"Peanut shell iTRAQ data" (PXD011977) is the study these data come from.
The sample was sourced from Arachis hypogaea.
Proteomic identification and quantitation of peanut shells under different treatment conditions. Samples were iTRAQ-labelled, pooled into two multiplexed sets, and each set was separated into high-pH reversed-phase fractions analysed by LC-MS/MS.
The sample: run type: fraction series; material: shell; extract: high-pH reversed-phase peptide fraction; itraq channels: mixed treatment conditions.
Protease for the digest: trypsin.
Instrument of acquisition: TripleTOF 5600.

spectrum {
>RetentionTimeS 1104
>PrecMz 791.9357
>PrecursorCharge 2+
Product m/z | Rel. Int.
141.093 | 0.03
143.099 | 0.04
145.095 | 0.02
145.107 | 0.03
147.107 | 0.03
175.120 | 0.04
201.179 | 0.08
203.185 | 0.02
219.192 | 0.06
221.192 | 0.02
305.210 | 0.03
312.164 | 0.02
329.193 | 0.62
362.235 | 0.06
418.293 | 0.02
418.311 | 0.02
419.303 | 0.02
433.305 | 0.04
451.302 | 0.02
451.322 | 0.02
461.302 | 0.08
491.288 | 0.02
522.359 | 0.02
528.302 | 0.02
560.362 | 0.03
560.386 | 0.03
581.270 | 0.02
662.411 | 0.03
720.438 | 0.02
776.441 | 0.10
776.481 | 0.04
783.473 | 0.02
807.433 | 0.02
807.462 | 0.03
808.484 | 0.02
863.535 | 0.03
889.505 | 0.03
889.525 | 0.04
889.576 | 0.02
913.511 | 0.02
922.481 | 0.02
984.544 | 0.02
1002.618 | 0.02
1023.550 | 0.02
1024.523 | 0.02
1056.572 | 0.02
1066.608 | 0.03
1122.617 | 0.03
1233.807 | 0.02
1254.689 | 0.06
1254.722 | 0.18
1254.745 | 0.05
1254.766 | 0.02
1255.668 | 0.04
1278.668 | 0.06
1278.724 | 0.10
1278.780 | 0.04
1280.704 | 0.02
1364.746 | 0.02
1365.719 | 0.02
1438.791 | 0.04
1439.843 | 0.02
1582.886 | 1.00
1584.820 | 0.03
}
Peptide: (itraq8)-GVVTDIIHDPGR
Confidence: confident, 99%
Mods: an iTRAQ 8-plex tag on the N-terminus | Molecular formula: C62[13C]7H115N20[15N]O21 | Calculated mass: 1581.8782 Da | Bonds covered: 9 of 11 | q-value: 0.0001 | Precursor neutral mass: 1581.857 Da | Order taken from the database: H8-D9, P10-G11
Peak annotations:
  175.120 y1+ +R
  329.193 y3+ +PG
  581.270 y5+ +HD
  807.433 y7+ +II
  922.481 y8+ +D
  362.235 b1+ +(itraq8)-G
  461.302 b2+ +V
  560.362 b3+ +V
  776.441 b5+ +TD
  889.525 b6+ +I
  1002.618 b7+ +I
  1254.689 b9+ +HD
  312.164 y3-NH3+
  433.305 a2+
  1582.886 parent+
  305.210 intact tag